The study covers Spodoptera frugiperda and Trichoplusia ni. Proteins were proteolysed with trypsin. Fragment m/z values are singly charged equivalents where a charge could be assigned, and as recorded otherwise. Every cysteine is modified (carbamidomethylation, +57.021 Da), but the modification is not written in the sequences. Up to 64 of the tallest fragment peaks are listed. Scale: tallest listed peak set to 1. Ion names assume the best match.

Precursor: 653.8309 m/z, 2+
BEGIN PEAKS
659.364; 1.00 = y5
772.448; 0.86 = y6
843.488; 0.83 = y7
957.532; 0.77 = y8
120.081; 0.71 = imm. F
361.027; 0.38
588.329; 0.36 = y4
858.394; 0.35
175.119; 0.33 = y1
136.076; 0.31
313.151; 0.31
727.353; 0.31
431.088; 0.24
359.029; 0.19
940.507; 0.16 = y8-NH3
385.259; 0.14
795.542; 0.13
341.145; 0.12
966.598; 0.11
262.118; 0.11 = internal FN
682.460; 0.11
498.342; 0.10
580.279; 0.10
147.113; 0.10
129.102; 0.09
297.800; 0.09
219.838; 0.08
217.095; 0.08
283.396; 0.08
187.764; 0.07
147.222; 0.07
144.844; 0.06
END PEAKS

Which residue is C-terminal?
Arginine, R.

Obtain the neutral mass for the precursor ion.
1305.647 Da, from (m/z − 1.00728) × 2.

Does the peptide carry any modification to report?
Modifications to report: none.

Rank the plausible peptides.
DSFNALANWLR
Conf.: 99%

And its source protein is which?
Ras-related protein Rab-4B (LOC113497950, A0A7E5VZ69, Trichoplusia ni), residues 94 to 104.

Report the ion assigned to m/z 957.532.
m/z 957.532, ion y8, the last 8 residues (NALANWLR), charge 1+.

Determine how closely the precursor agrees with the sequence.
Referenced to the computed m/z of 653.8306, the error is +0.5 ppm.

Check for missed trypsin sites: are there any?
The peptide contains none.